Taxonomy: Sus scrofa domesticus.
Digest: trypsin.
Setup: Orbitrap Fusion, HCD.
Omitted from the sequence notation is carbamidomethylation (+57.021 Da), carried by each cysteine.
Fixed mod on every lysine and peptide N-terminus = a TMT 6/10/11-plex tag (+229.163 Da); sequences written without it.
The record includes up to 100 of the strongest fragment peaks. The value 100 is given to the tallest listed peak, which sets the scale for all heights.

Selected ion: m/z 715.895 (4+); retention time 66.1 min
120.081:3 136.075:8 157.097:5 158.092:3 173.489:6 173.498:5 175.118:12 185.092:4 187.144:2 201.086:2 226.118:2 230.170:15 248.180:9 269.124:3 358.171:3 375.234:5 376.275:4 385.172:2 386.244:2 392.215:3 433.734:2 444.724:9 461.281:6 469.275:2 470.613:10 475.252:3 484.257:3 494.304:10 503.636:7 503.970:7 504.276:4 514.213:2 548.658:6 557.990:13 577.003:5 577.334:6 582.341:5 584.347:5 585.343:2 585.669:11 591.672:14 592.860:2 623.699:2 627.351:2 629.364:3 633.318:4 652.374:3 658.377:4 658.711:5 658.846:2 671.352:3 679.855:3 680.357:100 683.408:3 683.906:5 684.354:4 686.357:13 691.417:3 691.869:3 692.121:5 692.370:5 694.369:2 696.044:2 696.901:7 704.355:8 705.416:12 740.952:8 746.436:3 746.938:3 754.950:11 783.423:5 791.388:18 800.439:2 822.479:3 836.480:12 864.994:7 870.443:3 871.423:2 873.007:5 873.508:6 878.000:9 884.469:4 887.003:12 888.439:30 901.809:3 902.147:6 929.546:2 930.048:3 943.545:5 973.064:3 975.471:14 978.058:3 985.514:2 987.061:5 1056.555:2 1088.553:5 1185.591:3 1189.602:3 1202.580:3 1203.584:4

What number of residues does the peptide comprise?
Length: 22 residues.

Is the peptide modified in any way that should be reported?
No, none.

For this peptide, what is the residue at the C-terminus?
Arginine (R)

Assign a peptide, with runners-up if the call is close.
AKGPSREPQVYTLSPSAEELSR, probability 99%

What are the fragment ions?
imm. Y = 136.075, internal PS-CO = 157.097, y1-NH3+ = 158.092, y1+ = 175.118, internal PS = 185.092, internal AE = 201.086, internal PQ = 226.118, cleaved tag = 230.170, y3+ = 375.234, internal PSAE = 385.172, y8++ = 444.724, b9+++ = 470.613, b10+++ = 503.636, b10+++ isotope = 503.970, y4+ = 504.276, internal PSAEE = 514.213, b11+++ = 557.990, b7-NH3++ = 584.347, b12+++ = 591.672, b7++ = 592.860, b13+++ = 629.364, y5+ = 633.318, b14+++ = 658.377, b14+++ isotope = 658.711, b9-NH3++ = 696.901, y6+ = 704.355, b9++ = 705.416, b10-NH3++ = 746.436, b10-NH3++ isotope = 746.938, b10++ = 754.950, y7+ = 791.388, b11++ = 836.480, b12-H2O++ = 878.000, b12++ = 887.003, y8+ = 888.439, b13++ = 943.545, y9+ = 975.471, b14-H2O++ = 978.058, b14++ = 987.061, y10+ = 1088.553, y11+ = 1189.602